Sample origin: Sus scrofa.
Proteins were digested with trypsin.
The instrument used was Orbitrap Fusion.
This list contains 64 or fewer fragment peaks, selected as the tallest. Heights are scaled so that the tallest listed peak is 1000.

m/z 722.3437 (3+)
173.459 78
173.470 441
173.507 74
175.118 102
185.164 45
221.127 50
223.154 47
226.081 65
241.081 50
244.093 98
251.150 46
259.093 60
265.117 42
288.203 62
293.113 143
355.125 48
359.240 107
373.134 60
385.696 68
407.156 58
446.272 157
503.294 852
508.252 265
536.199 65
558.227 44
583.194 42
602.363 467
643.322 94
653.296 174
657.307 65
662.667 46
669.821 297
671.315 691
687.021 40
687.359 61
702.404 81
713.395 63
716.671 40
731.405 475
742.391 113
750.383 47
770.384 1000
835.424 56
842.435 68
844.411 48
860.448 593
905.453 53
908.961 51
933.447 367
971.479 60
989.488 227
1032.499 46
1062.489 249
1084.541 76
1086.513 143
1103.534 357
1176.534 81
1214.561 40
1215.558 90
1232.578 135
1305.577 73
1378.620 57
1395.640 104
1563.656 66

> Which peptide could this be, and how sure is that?
HIDAAYVYENEEEVGSALR
Match confidence: almost certain, 99%

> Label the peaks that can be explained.
y1 +R (175.118), y2 +L (288.203), y3 +A (359.240), y4 +S (446.272), y5 +G (503.294), y6 +V (602.363), y7 +E (731.405), y8 +E (860.448), y9 +E (989.488), y10 +N (1103.534), y11 +E (1232.578), y12 +Y (1395.640), b2 +HI (251.150), b5 +DAA (508.252), b6 +Y (671.315), b7 +V (770.384), b7²⁺ (385.696), b8 +Y (933.447), b9 +E (1062.489), b10 +N (1176.534), b11 +E (1305.577), b11²⁺ (653.296), b13 +EE (1563.656), y7-H2O (713.395), y8-H2O (842.435), y9-H2O (971.479), y10-NH3 (1086.513), y11-H2O (1214.561), y11-NH3 (1215.558), y12-NH3 (1378.620), a2 (223.154), a6 (643.322), a7 (742.391), a8 (905.453), precursor-NH3³⁺ (716.671), int. EN-H2O (226.081), int. EE-H2O (241.081), int. EN (244.093), int. EE (259.093), int. YE-CO (265.117), int. YE (293.113), int. ENE-H2O (355.125), int. ENE (373.134), int. YEN (407.156), int. YENE (536.199)

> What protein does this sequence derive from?
NADP-dependent oxidoreductase domain-containing protein (A0A8D0XQX3), residues 47 to 65; number of other genes with the same peptide: 12.